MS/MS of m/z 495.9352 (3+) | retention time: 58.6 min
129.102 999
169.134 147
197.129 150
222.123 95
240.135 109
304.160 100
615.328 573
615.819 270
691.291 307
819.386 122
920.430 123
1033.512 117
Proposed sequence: KQPVLTKEEEER
Certainty: very high
Elemental formula: C63H108N18O23 | Mass error: +0.2 ppm | Bond coverage: 6 of 11 | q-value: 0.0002 | Protein match: 1-phosphatidylinositol 4,5-bisphosphate phosphodiesterase beta egl-8 (egl-8, G5EBH0) | Position in protein: 729-740 | Measured neutral mass: 1484.784 Da | Residues whose order the peaks leave open: K1-Q2, P3-V4, E11-R12
Ion assignments: int(PV-CO) at 169.13, int(PV) at 197.13, b(2)-NH3 at 240.14, y(2) at 304.16, y(10)++ at 615.33, y(5) at 691.29, y(6) at 819.39, y(7) at 920.43, y(8) at 1033.51

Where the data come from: Organism(s): Caenorhabditis elegans. The sample: material: whole animals, neuronal proteins labelled by TurboID; genotype: pkc-1(nj3) loss of function; pan-neuronal TurboID; time: young adult; extract: streptavidin-enriched proteins, total peptides. Enzyme used for proteolysis: trypsin. Setup: Q Exactive HF, HCD.